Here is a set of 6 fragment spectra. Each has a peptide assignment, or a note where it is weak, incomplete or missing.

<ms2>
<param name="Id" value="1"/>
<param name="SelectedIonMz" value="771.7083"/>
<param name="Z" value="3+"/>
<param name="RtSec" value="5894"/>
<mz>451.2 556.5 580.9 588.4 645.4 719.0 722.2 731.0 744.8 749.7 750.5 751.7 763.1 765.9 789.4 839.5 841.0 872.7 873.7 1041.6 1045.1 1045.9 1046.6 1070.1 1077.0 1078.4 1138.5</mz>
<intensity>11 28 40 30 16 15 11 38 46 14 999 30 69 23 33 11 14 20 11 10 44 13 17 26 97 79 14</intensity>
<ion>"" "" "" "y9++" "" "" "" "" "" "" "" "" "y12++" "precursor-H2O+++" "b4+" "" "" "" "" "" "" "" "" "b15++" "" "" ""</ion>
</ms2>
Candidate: (tmtpro)-QQLDSFDEFIQM(ox)SVQR + a sodium ion in place of a proton (+21.982 Da) (site open) [possible]

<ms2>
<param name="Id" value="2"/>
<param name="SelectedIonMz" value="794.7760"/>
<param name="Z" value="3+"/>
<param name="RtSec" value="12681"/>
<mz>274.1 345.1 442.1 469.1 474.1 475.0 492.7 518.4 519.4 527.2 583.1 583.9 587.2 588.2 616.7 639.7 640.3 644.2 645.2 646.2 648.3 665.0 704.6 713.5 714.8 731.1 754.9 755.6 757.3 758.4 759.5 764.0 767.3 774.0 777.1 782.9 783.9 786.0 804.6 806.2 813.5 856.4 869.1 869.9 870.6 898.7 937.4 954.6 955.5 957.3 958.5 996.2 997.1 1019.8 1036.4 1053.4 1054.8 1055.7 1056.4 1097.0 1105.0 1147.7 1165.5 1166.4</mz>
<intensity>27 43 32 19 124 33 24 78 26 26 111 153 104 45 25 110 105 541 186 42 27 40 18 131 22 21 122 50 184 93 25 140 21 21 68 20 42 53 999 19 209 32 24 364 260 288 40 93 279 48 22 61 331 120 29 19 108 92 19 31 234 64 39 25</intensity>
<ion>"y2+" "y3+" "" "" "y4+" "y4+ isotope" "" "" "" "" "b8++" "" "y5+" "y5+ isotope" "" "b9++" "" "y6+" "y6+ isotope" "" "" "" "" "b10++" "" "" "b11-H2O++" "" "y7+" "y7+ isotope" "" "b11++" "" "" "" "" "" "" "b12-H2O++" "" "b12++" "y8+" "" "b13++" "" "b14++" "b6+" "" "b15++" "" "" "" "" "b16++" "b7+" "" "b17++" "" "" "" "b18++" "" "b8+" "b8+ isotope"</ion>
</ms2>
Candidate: (tmtpro)-TTSN(deam)DIVEIFTVLGIEAVR [probable]
Theoretical neutral mass: 2381.3014 Da
Matched intensity: 70%
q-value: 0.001

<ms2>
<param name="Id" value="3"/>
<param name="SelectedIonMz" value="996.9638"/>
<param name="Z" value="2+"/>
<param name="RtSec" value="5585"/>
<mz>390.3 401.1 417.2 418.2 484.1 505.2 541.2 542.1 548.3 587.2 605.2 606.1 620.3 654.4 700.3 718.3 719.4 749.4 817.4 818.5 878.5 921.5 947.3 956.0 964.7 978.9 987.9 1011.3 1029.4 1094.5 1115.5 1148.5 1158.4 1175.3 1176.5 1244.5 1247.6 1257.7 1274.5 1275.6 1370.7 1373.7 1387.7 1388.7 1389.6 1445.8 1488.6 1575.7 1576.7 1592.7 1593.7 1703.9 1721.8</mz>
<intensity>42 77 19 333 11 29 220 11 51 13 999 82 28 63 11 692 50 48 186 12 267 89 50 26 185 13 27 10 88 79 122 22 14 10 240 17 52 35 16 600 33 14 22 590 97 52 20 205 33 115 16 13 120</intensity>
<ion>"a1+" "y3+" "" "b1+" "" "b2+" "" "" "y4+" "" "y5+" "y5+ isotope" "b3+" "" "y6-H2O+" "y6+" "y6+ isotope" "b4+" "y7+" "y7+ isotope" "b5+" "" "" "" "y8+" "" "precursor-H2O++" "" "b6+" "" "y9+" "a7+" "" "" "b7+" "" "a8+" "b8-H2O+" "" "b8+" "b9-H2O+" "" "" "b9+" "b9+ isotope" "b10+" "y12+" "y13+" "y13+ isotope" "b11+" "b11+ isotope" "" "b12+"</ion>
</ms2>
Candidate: [+304.2071]-ISDEEC[+47.9847]FVLGM[+15.9949]EPR [possible]

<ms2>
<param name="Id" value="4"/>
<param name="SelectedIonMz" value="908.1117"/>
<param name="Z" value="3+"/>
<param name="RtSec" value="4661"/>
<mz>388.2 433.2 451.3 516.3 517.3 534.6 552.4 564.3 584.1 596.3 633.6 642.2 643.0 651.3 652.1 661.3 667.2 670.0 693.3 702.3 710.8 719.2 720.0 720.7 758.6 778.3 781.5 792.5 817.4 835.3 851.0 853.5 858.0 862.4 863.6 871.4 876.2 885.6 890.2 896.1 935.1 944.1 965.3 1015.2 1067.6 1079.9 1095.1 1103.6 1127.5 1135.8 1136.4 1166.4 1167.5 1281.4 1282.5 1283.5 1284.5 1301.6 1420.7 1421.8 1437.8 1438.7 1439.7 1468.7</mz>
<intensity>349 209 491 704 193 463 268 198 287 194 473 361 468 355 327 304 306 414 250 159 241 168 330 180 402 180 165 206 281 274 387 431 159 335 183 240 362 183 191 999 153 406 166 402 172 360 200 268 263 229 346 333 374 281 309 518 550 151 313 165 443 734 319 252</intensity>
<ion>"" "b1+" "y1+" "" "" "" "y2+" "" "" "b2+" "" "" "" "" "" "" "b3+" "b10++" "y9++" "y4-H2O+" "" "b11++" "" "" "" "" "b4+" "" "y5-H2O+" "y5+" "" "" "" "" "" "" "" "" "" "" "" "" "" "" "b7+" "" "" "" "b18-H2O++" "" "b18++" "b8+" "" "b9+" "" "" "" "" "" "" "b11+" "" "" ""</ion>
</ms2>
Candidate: (tmtpro)-QYANDNGVDGVWTYDD(-h2o)ATK(tmtpro) [possible]; or (tmtpro)-QYANDNGVDGVWTYDDAT(-h2o)K(tmtpro) [unlikely]; or (tmtpro)-QYANDNGVDGVWT(-h2o)YDDATK(tmtpro) [unlikely]; or (tmtpro)-QYANDNGVDGVWTYD(-h2o)DATK(tmtpro) [unlikely]
Too few site-determining ions to place the modification firmly.

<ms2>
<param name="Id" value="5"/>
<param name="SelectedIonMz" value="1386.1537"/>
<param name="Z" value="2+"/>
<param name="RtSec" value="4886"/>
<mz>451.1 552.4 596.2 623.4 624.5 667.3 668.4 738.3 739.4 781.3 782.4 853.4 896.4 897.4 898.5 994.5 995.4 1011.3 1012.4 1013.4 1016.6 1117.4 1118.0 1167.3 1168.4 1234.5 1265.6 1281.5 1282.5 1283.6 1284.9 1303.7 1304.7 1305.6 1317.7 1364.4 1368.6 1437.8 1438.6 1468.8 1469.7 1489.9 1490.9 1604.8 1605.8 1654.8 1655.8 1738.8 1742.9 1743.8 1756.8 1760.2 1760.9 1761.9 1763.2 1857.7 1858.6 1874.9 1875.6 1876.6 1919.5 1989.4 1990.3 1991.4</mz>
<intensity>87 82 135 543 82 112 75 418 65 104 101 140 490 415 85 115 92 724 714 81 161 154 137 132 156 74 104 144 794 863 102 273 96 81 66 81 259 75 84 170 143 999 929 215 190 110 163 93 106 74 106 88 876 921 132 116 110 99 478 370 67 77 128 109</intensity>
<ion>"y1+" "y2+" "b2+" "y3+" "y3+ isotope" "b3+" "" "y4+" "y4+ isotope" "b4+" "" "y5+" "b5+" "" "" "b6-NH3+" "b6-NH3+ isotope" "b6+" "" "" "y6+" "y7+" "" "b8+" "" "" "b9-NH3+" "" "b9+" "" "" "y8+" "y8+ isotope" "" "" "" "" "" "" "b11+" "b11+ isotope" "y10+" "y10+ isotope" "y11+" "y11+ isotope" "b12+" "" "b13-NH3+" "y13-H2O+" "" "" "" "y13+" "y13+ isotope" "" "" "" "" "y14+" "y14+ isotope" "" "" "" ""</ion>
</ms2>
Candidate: (tmtpro)-QYANDN(deam)GVDGEWTYDDATK(tmtpro) [probable]; or (tmtpro)-QYAN(deam)DNGVDGEWTYDDATK(tmtpro) [unlikely]
Too few site-determining ions to place the modification firmly.
Theoretical neutral mass: 2770.2855 Da
Matched intensity: 68%

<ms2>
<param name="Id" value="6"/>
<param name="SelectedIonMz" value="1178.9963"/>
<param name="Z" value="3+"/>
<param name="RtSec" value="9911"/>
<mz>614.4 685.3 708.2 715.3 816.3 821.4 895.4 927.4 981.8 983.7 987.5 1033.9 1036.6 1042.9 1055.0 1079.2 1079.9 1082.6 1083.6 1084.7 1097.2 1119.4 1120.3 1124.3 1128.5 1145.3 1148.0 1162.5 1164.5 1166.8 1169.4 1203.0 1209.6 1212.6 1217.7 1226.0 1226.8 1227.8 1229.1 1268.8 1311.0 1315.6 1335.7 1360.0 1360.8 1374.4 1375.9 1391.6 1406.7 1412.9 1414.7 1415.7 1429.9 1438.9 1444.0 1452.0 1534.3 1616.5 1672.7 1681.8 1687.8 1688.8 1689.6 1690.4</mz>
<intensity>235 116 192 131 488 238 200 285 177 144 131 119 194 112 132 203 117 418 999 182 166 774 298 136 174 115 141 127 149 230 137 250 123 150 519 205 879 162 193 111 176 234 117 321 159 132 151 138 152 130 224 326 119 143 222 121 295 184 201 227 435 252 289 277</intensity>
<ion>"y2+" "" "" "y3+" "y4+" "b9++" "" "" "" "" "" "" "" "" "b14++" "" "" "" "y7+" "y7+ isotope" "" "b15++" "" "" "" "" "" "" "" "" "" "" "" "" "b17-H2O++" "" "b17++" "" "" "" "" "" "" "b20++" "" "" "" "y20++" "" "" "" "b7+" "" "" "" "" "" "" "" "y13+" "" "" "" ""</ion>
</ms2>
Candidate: (tmtpro)-TFTVTEK(tmtpro)PEVID(-h2o)ASELTPAVTTYK(tmtpro) [unlikely]; or (tmtpro)-TFTVTEK(tmtpro)PEVIDASELT(-h2o)PAVTTYK(tmtpro) [unlikely]; or (tmtpro)-TFTVTEK(tmtpro)PEVIDAS(-h2o)ELTPAVTTYK(tmtpro) [unlikely]; or (tmtpro)-TFTVTEK(tmtpro)PEVIDASE(-h2o)LTPAVTTYK(tmtpro) [unlikely]
Too few site-determining ions to place the modification firmly.

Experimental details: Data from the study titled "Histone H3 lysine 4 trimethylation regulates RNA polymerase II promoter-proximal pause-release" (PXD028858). The biological source of the sample is Mus musculus. The study asks how acute loss of H3K4me3, induced by auxin-triggered degradation of the SET1/COMPASS subunit DPY30 in mouse embryonic stem cells, affects RNA polymerase II transcription. In this dataset the RNA polymerase II interactome is compared between DMSO-treated (0 h) and auxin-treated (8 h) DPY30-mAID cells, using RNA polymerase II and IgG immunoprecipitations quantified together by TMTpro multiplexing. Sample conditions: strain: E14 embryonic stem cells, DPY30-mAID; material: cells; extract: immunoprecipitate; mixed conditions: vehicle (DMSO) 0 h and auxin 8 h; anti-RNA polymerase II and IgG control pull-downs. The digest was prepared with trypsin. Fragmentation: CID; instrument: Orbitrap Fusion Lumos. Fragment masses are of low resolution, good to about 0.5 m/z.